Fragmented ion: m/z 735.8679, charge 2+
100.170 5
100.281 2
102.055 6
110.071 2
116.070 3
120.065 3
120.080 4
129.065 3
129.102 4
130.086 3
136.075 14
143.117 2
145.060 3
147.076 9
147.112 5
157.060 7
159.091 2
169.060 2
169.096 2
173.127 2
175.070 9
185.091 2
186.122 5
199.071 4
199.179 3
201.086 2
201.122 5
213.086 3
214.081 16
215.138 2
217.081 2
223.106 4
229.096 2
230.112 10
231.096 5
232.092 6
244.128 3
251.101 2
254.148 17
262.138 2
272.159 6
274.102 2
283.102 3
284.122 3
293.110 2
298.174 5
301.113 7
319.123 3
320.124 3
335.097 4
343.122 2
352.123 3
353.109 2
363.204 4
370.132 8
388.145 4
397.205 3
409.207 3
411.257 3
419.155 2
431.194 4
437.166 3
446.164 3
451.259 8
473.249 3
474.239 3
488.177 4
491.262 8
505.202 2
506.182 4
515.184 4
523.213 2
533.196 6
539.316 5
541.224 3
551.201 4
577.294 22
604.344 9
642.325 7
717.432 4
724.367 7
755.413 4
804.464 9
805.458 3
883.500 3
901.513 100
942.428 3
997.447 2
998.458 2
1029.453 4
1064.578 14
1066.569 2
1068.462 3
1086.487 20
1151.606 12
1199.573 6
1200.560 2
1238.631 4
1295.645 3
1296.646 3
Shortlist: {"GTIIGSSMFPAFDK": "99%"}
Modified residues: none | Formula: C67H103N15O20S | Calculated mass: 1469.7225 Da | Intensity explained: 18% | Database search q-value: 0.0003 | Protein match: ABC transporter substrate-binding protein (GXM18_26750, A0ABX6JJ88) | Protein positions: 323-336 | Neutral mass: 1469.721 Da
What each peak is:
577.29 y5
1086.49 y10
254.15 b3-H2O
724.37 y6
1199.57 y11
272.16 b3
147.11 y1
129.10 y1-H2O
120.08 F immonium
942.43 y8
130.09 y1-NH3
244.13 y2-H2O
409.21 y3
262.14 y2

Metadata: Organism(s): Blautia producta ATCC 27340 = DSM 2950. Cells were lysed by freeze-thaw in guanidine buffer. Large proteins were depleted by ACN precipitation with NaCl/TFA (acidic) or TEAB (basic). Samples were trypsin-digested for bottom-up C18 nanoLC-MS/MS (Q Exactive Plus, DDA HCD) or run intact by top-down C4 LC-FAIMS-MS/MS (Orbitrap Fusion Lumos). Proteolytic enzyme: trypsin. Fragmentation by HCD.